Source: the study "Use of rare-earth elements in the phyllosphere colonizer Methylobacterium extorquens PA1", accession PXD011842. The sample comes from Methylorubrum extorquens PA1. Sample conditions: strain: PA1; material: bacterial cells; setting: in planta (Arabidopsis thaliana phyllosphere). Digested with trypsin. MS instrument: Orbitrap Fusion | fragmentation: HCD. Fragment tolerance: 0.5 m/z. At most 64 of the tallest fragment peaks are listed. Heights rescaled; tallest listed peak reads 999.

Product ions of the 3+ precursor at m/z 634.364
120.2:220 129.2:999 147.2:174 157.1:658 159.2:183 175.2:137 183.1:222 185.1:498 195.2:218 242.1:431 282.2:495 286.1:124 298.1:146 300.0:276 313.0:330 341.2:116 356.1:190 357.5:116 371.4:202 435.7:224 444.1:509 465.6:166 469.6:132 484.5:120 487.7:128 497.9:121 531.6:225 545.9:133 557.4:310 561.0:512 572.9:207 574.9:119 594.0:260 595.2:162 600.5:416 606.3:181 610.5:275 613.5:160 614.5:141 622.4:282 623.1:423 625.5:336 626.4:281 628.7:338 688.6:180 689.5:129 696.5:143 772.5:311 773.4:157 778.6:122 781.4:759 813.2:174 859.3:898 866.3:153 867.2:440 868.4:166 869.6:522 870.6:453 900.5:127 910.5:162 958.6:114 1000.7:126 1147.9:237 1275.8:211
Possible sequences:
#1 ALGVGEVKFTDQVLPTVK (99%)
Modifications: none
Formula: C87H145N21O26
Explained intensity: 31%
Cleavages seen: 9 of 17
Neutral mass: 1900.070 Da
Peak assignments: y1 (147.2), a2 (157.1), b2 (185.1), b3 (242.1), b4 (341.2), y4 (444.1), y5 (557.4), b12^2 (623.1), prec-H2O^3 (628.7), y14^2 (781.4), y16^2 (859.3), y9 (1000.7), y11 (1275.8)